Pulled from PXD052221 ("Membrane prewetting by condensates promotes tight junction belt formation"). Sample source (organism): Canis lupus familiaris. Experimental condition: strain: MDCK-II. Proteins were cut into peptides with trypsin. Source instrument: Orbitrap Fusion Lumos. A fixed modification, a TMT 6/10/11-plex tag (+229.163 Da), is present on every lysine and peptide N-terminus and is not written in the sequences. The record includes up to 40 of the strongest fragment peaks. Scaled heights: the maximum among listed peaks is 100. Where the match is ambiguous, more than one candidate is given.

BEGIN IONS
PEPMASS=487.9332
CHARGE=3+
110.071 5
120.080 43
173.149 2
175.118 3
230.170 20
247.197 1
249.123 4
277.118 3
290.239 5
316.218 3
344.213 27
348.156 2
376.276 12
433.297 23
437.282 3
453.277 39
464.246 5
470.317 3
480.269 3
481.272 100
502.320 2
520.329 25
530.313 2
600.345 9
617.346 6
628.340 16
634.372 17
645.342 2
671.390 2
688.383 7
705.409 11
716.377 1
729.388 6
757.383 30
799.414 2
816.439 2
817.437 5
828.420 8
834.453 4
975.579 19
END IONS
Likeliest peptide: NHFEANSGK (99%)
Modified residues: only the fixed ones | Molecular formula: C58[13C]8H102N16[15N]2O19 | Calculated mass: 1460.7778 Da | Error: -0.0 ppm | Order not shown by the fragments: none
Fragment matches: immonium H = 110.071, immonium F = 120.080, cleaved tag = 230.170, internal FE-CO = 249.123, internal FE = 277.118, a1 = 316.218, b1 = 344.213, internal FEA = 348.156, y1 = 376.276, y2 = 433.297, a2 = 453.277, b2-NH3 = 464.246, b2 = 481.272, y3-H2O = 502.320, y3 = 520.329, a3 = 600.345, y4-NH3 = 617.346, b3 = 628.340, y4 = 634.372, y5-NH3 = 688.383, y5 = 705.409, a4 = 729.388, b4 = 757.383, y6-H2O = 816.439, b5 = 828.420, y6 = 834.453